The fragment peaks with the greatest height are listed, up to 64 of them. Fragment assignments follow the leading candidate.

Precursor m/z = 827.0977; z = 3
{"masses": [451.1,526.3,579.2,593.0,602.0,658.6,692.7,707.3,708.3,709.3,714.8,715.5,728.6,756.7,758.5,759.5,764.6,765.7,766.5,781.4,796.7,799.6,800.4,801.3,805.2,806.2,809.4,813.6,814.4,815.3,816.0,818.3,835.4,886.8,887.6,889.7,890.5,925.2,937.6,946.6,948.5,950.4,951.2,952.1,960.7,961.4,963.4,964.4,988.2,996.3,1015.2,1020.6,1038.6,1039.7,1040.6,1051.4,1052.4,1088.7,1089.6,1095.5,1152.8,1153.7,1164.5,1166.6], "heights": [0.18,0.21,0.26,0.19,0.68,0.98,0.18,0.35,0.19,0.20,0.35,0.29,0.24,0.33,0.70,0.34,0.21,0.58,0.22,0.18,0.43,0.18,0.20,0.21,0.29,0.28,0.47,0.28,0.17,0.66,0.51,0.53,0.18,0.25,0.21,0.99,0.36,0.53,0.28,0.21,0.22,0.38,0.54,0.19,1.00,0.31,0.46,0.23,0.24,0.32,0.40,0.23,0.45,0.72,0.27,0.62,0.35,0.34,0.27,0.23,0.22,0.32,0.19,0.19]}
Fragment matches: y3 (451.1), y4 (579.2), y5 (707.3), y7 (950.4), y8 (1051.4), y9 (1164.5), y14 2+ (815.3), b9 (963.4), b12 2+ (602.0), b13 2+ (658.6), b14 2+ (714.8), b15 2+ (765.7), b18 2+ (951.2), b19 2+ (1015.2), b20 2+ (1088.7), y6-NH3 (805.2), b9-NH3 (946.6), b12-H2O 2+ (593.0), a7 (709.3), y8 2+ or b5-NH3 (526.3), y5 isotope (708.3), b9 isotope (964.4), y8 isotope (1052.4)
Matches:
  QLMGIHGLIPAAIITQDQQM(+15.99)ER - very high, 98%
Mods: oxidation on M20
Precursor mass error: -0.4 ppm
Explained intensity: 39%
Bond coverage: 10 of 21
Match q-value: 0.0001

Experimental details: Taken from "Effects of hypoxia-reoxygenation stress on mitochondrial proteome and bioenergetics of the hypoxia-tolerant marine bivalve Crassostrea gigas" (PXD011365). The specimen is from Magallana gigas. The proteins were cleaved with trypsin. Low-resolution MS/MS; allow 0.5 m/z on fragment masses.